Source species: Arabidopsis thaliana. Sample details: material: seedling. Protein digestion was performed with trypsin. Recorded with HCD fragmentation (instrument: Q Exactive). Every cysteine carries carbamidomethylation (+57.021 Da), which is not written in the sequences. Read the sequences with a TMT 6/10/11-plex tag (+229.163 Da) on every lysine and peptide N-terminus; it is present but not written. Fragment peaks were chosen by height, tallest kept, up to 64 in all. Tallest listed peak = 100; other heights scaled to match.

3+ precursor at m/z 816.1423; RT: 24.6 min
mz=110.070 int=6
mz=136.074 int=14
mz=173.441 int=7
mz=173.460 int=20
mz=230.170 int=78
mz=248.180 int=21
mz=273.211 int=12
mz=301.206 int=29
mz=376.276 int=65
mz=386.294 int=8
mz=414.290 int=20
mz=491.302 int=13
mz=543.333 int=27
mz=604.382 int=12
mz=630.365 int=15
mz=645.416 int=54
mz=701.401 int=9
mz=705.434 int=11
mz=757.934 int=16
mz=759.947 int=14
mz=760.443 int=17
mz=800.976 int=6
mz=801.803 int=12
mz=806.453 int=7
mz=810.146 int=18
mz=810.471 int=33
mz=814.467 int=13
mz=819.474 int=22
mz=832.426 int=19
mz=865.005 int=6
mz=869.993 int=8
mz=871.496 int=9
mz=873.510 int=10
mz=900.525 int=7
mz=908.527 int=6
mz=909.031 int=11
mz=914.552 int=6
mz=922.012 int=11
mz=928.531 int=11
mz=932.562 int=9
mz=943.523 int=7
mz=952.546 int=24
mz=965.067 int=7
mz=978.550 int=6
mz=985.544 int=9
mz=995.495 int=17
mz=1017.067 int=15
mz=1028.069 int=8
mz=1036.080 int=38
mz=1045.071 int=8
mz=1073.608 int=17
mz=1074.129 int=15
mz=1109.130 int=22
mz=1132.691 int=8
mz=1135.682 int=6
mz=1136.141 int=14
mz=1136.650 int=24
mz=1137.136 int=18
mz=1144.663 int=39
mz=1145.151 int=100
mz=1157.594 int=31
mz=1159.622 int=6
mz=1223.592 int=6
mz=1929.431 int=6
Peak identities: 376.28 [y1 +K], 491.30 [y2 +D], 604.38 [y3 +I], 705.43 [y4 +T], 819.47 [y5 +N], 932.56 [y6 +L], 645.42 [y7 2+ +K], 759.95 [y10 2+ +GGD], 873.51 [y12 2+ +NL], 909.03 [y13 2+ +A], 952.55 [y14 2+ +S], 1017.07 [y15 2+ +E], 1073.61 [y16 2+ +L], 301.21 [b1 +A], 414.29 [b2 +L], 543.33 [b3 +E], 630.37 [b4 +S], 701.40 [b5 +A], 928.53 [b7 +NL], 985.54 [b8 +G], 1157.59 [b10 +GD], 757.93 [b11 2+ +K], 814.47 [b12 2+ +L], 871.50 [b13 2+ +N], 922.01 [b14 2+ +T], 978.55 [b15 2+ +I], 1036.08 [b16 2+ +D], 914.55 [y6-H2O], 865.01 [y12-NH3 2+], 900.53 [y13-NH3 2+], 273.21 [a1], 386.29 [a2], 810.15 [prec-H2O 3+], 810.47 [prec-NH3 3+], 230.17 [tag ion], 760.44 [y10 2+ isotope]
Peptide: ALESANLGGDKLNTIDK
Estimated confidence: 0.99
Other candidates: none
Mass error: +0.1 ppm; Bonds covered: 14 of 16; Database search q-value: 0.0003; Precursor neutral mass: 2445.405 Da; Stretches of unproven order: N6-L7, G9-D10